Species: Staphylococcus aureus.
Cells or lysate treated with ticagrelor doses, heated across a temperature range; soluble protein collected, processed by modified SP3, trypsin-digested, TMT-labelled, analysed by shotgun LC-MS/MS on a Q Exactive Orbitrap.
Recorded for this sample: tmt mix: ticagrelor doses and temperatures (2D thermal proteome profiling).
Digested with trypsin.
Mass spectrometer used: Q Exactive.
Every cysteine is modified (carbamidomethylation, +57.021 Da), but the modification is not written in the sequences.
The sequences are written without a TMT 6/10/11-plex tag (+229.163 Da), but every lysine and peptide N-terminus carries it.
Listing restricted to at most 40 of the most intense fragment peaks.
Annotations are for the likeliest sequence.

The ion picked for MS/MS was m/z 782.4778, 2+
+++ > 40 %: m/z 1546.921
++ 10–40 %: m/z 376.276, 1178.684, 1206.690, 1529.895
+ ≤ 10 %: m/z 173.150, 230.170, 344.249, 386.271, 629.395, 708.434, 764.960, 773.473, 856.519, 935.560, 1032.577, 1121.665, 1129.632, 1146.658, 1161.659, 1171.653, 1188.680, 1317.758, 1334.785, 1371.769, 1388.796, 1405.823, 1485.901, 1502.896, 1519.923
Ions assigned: 376.28 y1; 1121.67 y7; 1178.68 y8; 386.27 b1; 1032.58 b7; 1188.68 b8; 629.40 y3-NH3; 856.52 y5-NH3; 1161.66 y8-NH3; 1171.65 b8-NH3; 773.47 precursor-H2O++; 230.17 tag ion
Top candidate: RGFTNINRK
Est. probability: 99%
Formula: C63[13C]8H120N20[15N]2O17
Calculated mass: 1562.9411 Da
Precursor error: -0.0 ppm
Share of listed intensity explained: 25%
Cleavages seen: 4 of 8
Protein's organism: Staphylococcus aureus
Residues the ladder does not order: F3-N7